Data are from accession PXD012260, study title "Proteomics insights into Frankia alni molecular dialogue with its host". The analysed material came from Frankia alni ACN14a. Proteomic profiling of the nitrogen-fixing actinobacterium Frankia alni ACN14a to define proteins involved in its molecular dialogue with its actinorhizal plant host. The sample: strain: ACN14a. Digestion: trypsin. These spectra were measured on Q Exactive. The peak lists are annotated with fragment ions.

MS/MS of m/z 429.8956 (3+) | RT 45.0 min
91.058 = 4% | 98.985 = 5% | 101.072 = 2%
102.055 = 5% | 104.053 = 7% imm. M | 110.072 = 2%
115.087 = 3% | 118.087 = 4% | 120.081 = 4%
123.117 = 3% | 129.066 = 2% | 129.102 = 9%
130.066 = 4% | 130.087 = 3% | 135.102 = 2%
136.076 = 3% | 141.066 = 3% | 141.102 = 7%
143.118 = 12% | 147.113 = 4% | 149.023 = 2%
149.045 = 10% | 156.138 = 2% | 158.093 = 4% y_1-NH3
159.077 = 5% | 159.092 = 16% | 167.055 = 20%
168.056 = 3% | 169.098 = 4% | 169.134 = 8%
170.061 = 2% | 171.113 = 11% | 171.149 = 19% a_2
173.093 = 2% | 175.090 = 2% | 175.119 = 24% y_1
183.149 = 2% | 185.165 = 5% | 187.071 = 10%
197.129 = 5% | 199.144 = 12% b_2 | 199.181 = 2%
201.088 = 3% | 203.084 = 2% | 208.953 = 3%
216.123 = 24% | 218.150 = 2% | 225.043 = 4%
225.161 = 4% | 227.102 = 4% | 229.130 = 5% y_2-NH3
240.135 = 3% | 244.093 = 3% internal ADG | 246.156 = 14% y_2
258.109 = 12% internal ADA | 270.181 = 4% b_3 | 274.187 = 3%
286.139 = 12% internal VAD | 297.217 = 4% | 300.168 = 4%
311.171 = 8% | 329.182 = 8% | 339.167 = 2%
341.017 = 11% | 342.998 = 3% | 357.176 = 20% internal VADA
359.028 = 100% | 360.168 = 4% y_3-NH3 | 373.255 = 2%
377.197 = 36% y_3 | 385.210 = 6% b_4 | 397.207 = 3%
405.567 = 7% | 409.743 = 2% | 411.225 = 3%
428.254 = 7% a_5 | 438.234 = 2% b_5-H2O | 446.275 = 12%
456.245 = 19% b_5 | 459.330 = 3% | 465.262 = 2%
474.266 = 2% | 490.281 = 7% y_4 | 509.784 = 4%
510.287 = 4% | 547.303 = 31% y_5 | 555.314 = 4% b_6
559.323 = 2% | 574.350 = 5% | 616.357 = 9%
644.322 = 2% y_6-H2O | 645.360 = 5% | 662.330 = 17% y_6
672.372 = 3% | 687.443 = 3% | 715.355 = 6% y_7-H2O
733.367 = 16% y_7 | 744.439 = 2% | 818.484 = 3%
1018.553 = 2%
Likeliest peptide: VVADAVADGLMAR
Estimated probability: 0.99
PTMs: none | Formula: C54H94N16O18S | Mass error: -0.2 ppm | Share of listed intensity explained: 39% | Bond coverage: 11 of 12 | Source protein: Small ribosomal subunit protein uS2 (rpsB, Q0RDQ4) | Observed mass: 1286.665 Da
Looks chimeric with: KFAVPEWGVVR, 3+, precursor 429.91. Ions: y_2 274.187, y_3 373.255, b_4 446.275, y_5 616.357, b_6 672.372